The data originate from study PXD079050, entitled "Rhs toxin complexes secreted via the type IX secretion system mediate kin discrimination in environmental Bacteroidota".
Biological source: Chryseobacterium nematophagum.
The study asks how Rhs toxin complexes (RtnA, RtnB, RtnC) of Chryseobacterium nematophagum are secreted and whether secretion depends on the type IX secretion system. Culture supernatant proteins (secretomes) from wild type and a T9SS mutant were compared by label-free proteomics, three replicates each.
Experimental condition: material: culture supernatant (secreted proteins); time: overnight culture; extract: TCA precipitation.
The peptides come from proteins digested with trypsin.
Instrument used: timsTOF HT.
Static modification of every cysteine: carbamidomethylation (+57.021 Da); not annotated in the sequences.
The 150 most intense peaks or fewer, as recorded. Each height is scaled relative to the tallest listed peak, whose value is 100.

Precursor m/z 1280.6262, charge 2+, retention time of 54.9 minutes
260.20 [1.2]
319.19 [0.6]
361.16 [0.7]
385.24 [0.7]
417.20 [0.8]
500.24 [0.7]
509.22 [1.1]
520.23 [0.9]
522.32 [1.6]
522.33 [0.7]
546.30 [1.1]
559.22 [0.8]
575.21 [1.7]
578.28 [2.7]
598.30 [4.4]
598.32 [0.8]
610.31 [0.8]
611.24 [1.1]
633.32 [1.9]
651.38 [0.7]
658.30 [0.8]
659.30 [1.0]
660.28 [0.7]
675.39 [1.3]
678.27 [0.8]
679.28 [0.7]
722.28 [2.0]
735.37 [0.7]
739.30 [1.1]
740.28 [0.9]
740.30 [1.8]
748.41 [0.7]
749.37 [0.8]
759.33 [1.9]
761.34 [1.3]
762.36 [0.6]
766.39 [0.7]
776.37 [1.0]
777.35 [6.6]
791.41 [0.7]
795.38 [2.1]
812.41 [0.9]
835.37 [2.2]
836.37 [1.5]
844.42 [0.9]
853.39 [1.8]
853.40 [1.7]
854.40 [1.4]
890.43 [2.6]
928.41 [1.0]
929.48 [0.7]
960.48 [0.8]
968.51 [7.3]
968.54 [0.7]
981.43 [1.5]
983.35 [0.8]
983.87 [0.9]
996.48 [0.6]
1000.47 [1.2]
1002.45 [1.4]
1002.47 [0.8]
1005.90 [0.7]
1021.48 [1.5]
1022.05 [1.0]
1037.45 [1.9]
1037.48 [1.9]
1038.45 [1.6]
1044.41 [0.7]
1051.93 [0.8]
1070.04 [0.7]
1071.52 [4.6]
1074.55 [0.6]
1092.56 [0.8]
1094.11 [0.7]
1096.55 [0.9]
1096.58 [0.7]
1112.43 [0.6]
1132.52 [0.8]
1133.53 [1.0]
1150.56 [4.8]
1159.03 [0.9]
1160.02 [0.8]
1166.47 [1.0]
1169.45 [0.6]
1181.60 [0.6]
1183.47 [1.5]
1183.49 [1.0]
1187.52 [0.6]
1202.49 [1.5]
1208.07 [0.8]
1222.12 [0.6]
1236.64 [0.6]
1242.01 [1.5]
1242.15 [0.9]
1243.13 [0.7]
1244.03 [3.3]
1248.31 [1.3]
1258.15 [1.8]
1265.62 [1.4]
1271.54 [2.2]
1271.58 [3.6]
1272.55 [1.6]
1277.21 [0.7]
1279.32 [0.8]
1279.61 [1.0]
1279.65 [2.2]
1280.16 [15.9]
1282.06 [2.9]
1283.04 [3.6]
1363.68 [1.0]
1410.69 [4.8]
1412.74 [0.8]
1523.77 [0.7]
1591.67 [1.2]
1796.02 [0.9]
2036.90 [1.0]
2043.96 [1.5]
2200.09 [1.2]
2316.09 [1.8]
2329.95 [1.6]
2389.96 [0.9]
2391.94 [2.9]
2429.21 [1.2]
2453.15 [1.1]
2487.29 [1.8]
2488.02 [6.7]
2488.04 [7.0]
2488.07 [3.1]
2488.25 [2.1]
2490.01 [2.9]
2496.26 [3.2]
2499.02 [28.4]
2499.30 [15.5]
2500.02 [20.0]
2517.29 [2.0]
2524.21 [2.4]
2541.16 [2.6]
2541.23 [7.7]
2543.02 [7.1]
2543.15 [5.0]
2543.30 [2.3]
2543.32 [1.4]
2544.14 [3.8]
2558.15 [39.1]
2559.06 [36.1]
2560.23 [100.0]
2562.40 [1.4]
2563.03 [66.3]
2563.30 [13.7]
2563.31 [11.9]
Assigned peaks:
| m/z | ion |
|---|---|
| 319.19 | y3+ +TAK |
| 633.32 | y6+ +NAE |
| 853.40 | y8+ +GY |
| 1000.47 | y9+ +F |
| 1071.52 | y10+ +A |
| 1410.69 | y13+ +EPI |
| 1523.77 | y14+ +I |
| 2200.09 | y20+ |
| 2429.21 | y22+ +QT |
| 361.16 | b3+ +MQT |
| 678.27 | b6+ +TDT |
| 777.35 | b7+ +V |
| 890.43 | b8+ +L |
| 1037.45 | b9+ +M(+15.99) |
| 1150.56 | b10+ +I |
| 559.22 | b5-H2O+ |
| 660.28 | b6-H2O+ |
| 759.33 | b7-H2O+ |
| 1133.53 | b10-NH3+ |
| 2560.23 | prec+ |
| 854.40 | y8+ iso1 |
| 1038.45 | b9+ iso1 |
ID: MQTTDTVLM(+15.99)IEPIAFGYNAETAK
Chance of being right: 90%
Modifications: oxidation on M9
Monoisotopic mass: 2559.2237 Da
Share of listed intensity explained: 25%
Bond coverage: 12 of 22
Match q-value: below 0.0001
Neutral mass: 2559.238 Da
Residues the ladder does not order: Q2-T3, T4-T6, E11-I13, G16-Y17, N18-E20, T21-K23